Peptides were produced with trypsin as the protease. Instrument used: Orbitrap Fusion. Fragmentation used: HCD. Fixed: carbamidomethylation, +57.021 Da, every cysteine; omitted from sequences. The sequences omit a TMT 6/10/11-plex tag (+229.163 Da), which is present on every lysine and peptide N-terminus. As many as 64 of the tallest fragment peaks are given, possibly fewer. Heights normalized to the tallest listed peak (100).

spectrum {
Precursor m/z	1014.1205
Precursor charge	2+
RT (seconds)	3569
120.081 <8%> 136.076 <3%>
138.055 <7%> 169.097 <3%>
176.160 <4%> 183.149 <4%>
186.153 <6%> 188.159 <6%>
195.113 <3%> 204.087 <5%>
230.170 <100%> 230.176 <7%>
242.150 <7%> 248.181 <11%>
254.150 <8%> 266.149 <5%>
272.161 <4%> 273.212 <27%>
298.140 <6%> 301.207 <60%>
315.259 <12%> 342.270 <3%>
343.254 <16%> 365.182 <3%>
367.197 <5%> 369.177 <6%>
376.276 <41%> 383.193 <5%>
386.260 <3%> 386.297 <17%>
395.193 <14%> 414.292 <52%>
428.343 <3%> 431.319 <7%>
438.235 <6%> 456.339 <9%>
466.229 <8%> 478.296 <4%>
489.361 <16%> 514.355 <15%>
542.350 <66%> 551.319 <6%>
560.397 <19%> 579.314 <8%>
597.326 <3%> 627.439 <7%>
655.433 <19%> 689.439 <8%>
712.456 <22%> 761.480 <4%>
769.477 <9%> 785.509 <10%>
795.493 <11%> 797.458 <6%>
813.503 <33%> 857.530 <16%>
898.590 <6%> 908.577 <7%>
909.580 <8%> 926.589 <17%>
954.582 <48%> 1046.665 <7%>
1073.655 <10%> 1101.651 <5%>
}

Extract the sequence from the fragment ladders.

Precursor m/z = 1014.1205, charge = 2+, neutral mass = 2026.226 Da.

y series from the C-terminal end, starting value H2O + H+ (19.018):
y1 376.276: +357.258 = K(+229.16)
y2 489.361: +113.085 = L/I
y3 560.397: +71.036 = A
y4 689.439: +129.042 = E
y6 857.530: +168.091 = a gap (could be A + P, in either order)
y7 954.582: +97.052 = P
y8 1101.651: +147.069 = F
Interval from the last y ion to the full peptide (MH+): 925.58 = a gap of unknown composition

The b ions, taken from the N-terminus, build up from a proton (1.007):
b1 301.207: +300.200 = A with the terminal +229.16
b2 414.292: +113.085 = L/I
b3 542.350: +128.058 = Q
b4 655.433: +113.083 = L/I
b5 712.456: +57.023 = G
b6 813.503: +101.047 = T
b7 926.589: +113.086 = L/I
b8 1073.655: +147.066 = F

Partial sequence: ALQLGTLFP[gap 168.091]EALK. L is written for L/I.

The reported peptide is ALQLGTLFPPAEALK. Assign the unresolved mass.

The gap of 168.091 is PA, calculated 168.090.
Total: 2026.223 Da calculated, 2026.226 Da from the precursor.

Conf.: high, 99%
Labelled peaks: 376.276 y1 +K, 489.361 y2 +L, 560.397 y3 +A, 689.439 y4 +E, 857.530 y6 +PA, 954.582 y7 +P, 1101.651 y8 +F, 301.207 b1 +A, 414.292 b2 +L, 542.350 b3 +Q, 655.433 b4 +L, 712.456 b5 +G, 813.503 b6 +T, 926.589 b7 +L, 1073.655 b8 +F, 795.493 b6-H2O, 908.577 b7-H2O, 273.212 a1, 386.297 a2, 514.355 a3, 627.439 a4, 785.509 a6, 898.590 a7, 169.097 int. PA, 195.113 int. PP, 242.150 int. LQ, 254.150 int. LGT-H2O, 266.149 int. PPA, 272.161 int. LGT, 298.140 int. PAE, 369.177 int. PAEA, 395.193 int. PPAE, 466.229 int. PPAEA, 579.314 int. PPAEAL, 120.081 immonium F, 230.170 whole tag, 909.580 b7-H2O 13C